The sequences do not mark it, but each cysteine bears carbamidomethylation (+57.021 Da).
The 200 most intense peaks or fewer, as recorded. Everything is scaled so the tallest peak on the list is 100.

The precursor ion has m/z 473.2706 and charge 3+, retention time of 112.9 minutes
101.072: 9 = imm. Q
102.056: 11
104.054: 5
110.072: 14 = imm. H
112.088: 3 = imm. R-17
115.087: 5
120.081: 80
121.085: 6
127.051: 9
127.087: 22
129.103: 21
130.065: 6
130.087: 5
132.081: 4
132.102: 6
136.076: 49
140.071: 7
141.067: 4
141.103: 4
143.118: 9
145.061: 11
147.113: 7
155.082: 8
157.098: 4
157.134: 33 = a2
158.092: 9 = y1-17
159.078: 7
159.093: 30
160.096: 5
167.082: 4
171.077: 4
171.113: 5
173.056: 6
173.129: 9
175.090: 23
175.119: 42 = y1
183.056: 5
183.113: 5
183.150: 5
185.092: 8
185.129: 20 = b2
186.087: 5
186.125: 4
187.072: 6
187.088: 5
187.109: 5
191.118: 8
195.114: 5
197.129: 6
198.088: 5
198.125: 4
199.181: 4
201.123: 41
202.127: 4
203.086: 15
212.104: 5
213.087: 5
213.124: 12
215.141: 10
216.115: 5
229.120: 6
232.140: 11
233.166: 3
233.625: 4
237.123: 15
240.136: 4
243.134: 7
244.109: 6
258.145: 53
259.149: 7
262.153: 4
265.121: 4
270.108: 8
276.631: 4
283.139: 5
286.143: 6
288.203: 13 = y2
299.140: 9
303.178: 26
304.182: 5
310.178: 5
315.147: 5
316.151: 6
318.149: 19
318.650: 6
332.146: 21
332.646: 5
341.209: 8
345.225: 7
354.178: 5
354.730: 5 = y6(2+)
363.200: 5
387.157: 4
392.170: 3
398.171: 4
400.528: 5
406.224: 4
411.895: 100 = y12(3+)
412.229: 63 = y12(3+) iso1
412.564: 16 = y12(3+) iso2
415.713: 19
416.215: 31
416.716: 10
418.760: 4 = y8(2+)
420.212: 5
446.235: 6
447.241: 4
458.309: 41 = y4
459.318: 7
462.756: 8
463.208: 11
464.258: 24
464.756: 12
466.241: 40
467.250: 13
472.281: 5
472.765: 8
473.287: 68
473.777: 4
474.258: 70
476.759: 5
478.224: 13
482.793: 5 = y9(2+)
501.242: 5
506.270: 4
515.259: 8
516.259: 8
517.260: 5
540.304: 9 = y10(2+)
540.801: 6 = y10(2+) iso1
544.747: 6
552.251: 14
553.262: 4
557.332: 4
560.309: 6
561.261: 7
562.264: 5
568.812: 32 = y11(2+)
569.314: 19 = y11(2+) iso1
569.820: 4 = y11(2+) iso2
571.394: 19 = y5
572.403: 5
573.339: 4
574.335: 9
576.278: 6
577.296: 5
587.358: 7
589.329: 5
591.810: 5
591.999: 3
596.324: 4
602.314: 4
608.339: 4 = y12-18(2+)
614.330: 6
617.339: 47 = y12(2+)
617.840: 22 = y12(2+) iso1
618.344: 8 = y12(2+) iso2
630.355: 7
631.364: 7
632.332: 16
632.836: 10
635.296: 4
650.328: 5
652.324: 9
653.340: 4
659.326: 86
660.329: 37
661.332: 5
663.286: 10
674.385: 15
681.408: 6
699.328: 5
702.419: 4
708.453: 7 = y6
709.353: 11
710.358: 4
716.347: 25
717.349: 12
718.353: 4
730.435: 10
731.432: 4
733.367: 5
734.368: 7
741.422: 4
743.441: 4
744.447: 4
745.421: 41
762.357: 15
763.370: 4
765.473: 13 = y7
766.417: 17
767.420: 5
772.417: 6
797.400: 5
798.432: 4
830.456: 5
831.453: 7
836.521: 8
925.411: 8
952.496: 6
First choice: LAPGDQAGHIGILR (0.99)
Formula: C62H104N20O18
Monoisotopic mass: 1416.7837 Da
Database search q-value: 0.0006
Precursor neutral mass: 1416.790 Da
Residues whose order the peaks leave open: L1-A2, G11-I12

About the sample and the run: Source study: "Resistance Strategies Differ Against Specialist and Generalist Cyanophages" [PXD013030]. Sample details: organism: Synechococcus; treatment: cyanophage infection. Peptides were generated by digestion with trypsin. For these measurements the instrument was Q Exactive and fragmentation was done by HCD.